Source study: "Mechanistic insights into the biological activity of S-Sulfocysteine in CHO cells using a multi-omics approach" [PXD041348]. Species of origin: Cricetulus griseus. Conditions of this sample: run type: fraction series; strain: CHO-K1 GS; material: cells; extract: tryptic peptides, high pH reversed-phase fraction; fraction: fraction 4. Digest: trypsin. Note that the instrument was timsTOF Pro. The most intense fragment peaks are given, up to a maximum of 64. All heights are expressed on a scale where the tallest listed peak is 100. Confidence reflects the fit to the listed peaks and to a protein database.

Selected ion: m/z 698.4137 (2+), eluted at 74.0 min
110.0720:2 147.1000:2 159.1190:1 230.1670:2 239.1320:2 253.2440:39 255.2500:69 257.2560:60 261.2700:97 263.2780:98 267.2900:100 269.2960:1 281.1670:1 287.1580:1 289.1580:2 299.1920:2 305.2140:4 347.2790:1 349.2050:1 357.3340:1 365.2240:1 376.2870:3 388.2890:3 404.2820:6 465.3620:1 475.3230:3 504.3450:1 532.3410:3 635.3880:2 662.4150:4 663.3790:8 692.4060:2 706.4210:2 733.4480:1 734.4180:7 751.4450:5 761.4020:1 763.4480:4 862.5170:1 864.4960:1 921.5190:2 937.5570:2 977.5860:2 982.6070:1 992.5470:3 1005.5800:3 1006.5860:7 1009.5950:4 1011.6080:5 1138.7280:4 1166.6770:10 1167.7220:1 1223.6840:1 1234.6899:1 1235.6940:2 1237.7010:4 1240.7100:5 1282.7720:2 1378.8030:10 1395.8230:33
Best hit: [TMTpro]-VAGMAK[TMTpro]PN
How sure: 70%
Runners-up: anything else, 30%
Precursor neutral mass: 1394.813 Da
Ion assignments: 1395.8230 p; 663.3790 b4; 734.4180 b5; 404.2820 b1; 305.2140 cleaved tag; 662.4150 y3; 992.5470 y7; 532.3410 b3; 475.3230 b2; 376.2870 a1; 635.3880 a4; 921.5190 y6; 706.4210 a5; 864.4960 y5; 733.4480 y4; 504.3450 a3